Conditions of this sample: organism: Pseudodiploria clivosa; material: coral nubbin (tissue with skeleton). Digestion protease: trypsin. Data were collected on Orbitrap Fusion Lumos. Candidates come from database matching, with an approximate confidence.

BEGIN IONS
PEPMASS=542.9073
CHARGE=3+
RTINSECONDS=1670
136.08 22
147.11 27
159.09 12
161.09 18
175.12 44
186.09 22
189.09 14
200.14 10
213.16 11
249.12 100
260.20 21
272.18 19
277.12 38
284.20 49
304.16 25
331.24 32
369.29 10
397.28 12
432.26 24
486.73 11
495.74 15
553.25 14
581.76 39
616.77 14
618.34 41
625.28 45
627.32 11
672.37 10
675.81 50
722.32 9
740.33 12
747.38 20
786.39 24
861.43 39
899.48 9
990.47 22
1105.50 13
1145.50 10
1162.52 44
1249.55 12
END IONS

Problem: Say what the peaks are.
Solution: 159.09 Imm-W; 161.09 internal TS-CO; 175.12 y1; 189.09 internal TS; 249.12 a2; 277.12 b2; 304.16 y2; 432.26 y3; 486.73 y7-H2O++; 495.74 y7++; 553.25 y8++; 581.76 y9++; 616.77 y10-NH3++; 618.34 y4; 625.28 y10++; 675.81 y11++; 740.33 y12++; 747.38 y5; 861.43 y6; 990.47 y7; 1105.50 y8; 1145.50 y9-NH3; 1162.52 y9; 1249.55 y10

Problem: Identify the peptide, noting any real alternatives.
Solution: FETSGDENEWKER
Confidence in the match: 0.99

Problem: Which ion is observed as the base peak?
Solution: The ion observed at m/z 249.12 is a2. It represents the first 2 residues (FE), charge 1+, minus CO.

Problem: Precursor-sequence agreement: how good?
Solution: The theoretical value, m/z 542.9059, yields a relative error of +2.6 ppm.

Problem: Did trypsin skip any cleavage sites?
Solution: Missed after K11; count 1.

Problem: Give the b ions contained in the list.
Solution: b2.